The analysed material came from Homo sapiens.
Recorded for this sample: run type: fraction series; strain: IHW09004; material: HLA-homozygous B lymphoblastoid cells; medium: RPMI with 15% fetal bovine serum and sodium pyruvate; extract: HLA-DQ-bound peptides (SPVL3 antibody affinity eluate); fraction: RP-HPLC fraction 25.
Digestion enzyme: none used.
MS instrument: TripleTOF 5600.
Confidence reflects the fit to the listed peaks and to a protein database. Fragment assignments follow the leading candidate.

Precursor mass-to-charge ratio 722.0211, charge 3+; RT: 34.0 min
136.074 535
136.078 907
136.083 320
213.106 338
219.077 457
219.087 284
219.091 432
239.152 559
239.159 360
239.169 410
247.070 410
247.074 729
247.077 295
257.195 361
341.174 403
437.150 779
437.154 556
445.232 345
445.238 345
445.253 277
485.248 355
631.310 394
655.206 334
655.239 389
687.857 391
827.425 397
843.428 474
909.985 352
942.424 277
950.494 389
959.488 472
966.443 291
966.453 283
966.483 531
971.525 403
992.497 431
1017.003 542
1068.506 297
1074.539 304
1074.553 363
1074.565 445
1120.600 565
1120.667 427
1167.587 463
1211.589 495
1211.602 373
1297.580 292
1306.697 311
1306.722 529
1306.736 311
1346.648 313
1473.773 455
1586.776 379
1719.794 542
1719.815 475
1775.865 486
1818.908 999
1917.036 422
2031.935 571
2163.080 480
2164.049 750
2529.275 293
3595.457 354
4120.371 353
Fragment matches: 136.074 [imm. Y], 219.077 [a2], 247.074 [b2], 445.232 [y4], 827.425 [y13-H2O²⁺], 909.985 [y14²⁺], 950.494 [y15-H2O²⁺], 959.488 [y15²⁺], 966.453 [b15²⁺], 992.497 [y8], 1017.003 [b16²⁺], 1120.600 [y9], 1306.697 [y10], 1719.815 [b13], 1818.908 [y14], 2031.935 [y16-NH3], 2164.049 [precursor]
Matches:
1. DMVFLDHWKDRYLPDTL (almost certain, 99%)
Calculated mass: 2163.0459 Da
Mass error: -2.1 ppm
Cleavages seen: 8 of 16
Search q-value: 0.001
Protein's organism: Homo sapiens